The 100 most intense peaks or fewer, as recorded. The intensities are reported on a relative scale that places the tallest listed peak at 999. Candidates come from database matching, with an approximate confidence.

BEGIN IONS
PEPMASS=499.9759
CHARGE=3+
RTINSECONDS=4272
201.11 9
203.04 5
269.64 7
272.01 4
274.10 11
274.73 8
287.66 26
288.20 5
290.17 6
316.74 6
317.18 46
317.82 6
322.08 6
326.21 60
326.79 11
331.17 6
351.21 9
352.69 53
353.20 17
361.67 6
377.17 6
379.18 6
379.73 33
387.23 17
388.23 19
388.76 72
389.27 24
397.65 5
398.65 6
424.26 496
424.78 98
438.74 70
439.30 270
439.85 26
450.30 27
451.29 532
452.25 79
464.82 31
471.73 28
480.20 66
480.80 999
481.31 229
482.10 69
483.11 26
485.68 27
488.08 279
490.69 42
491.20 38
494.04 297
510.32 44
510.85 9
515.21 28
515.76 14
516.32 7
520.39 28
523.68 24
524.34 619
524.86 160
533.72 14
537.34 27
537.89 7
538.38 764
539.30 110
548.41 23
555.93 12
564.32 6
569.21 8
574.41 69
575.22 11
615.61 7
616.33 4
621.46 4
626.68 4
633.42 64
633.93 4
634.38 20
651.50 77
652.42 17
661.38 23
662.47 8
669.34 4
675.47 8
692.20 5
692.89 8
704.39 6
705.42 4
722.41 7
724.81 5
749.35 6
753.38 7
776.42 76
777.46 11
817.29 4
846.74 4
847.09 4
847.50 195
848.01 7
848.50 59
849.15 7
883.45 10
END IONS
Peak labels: 451.29 (y1 +K(tmtpro)); 538.38 (y2 +S); 651.50 (y3 +L); 326.21 (y3^2+); 574.41 (b3 +(tmtpro)-GLV); 661.38 (b4 +S); 776.42 (b5 +D); 388.76 (b5^2+); 847.50 (b6 +A); 424.26 (b6^2+); 480.80 (b7^2+ +L); 524.34 (b8^2+ +S); 520.39 (y2-H2O); 494.04 (prec-H2O^3+); 452.25 (y1 iso1); 539.30 (y2 iso1); 575.22 (b3 iso1); 652.42 (y3 iso1); 662.47 (b4 iso1); 777.46 (b5 iso1)
Leading candidate: (tmtpro)-GLVSDALSK(tmtpro)
Estimated probability: 99%
Chemical formula: C54[13C]14H118N12[15N]4O20
Mass error: -0.0 ppm
Backbone bonds with an ion: 6 of 8
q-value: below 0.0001
Taxon: Streptomyces formicae

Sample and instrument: Derived from Streptomyces formicae. Recorded for this sample: material: whole-cell biomass; medium: SFM agar; time: 5 days growth. Peptides were produced with trypsin as the protease. Spectra were acquired by CID fragmentation; the instrument was Orbitrap Eclipse. Fragment m/z values are accurate only to about 0.5.